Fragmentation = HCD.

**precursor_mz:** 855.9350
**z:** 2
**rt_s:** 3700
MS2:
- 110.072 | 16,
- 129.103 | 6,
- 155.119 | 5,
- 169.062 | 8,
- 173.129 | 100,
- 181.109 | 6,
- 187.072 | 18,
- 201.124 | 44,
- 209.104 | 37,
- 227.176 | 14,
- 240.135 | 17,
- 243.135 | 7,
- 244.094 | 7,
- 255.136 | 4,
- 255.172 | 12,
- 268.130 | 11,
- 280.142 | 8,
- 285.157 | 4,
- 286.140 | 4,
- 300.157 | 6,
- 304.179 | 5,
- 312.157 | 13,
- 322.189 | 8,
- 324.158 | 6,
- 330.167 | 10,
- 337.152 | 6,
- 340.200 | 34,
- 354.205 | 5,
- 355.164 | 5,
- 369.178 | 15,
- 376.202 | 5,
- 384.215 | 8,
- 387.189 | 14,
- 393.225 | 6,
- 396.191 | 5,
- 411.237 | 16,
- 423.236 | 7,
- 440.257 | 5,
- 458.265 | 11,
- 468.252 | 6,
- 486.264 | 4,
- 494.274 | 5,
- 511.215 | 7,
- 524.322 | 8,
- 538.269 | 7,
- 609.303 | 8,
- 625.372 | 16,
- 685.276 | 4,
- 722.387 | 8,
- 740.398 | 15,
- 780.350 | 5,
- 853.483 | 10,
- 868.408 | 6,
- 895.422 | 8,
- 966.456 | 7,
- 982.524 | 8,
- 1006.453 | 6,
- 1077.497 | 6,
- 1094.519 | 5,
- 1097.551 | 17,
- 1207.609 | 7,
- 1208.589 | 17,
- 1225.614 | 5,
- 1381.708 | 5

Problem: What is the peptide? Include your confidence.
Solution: {"SLEGVQDELDTLAHAL": "99%"}

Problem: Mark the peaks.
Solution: [(110.07, "imm H"), (169.06, "int. EG-H2O"), (173.13, "a2"), (181.11, "int. AH-CO"), (187.07, "int. EG"), (201.12, "b2"), (209.10, "int. AH"), (243.14, "int. LE"), (244.09, "int. QD"), (268.13, "int. EGV-H2O"), (280.14, "int. AHA"), (285.16, "int. GVQ"), (286.14, "int. EGV"), (300.16, "int. LEG"), (312.16, "b3-H2O"), (322.19, "y3-H2O"), (330.17, "b3"), (340.20, "y3"), (369.18, "b4-H2O"), (387.19, "b4"), (393.23, "y4-H2O"), (411.24, "y4"), (423.24, "int. TLAH"), (468.25, "b5-H2O"), (524.32, "y5"), (625.37, "y6"), (722.39, "y7-H2O"), (740.40, "y7"), (853.48, "y8"), (982.52, "y9"), (1097.55, "y10"), (1207.61, "y11-H2O"), (1208.59, "y11-NH3"), (1225.61, "y11"), (1381.71, "y13")]

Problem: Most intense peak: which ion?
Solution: Identity of m/z 173.129: a2 - the first 2 residues (SL), charge 1+, minus CO.

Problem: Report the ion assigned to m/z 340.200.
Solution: The signal at m/z 340.200 is annotated y3: the last 3 residues (HAL), charge 1+.

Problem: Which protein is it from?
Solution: Tyrosine 3-monooxygenase (TH, P07101), residues 509 to 524.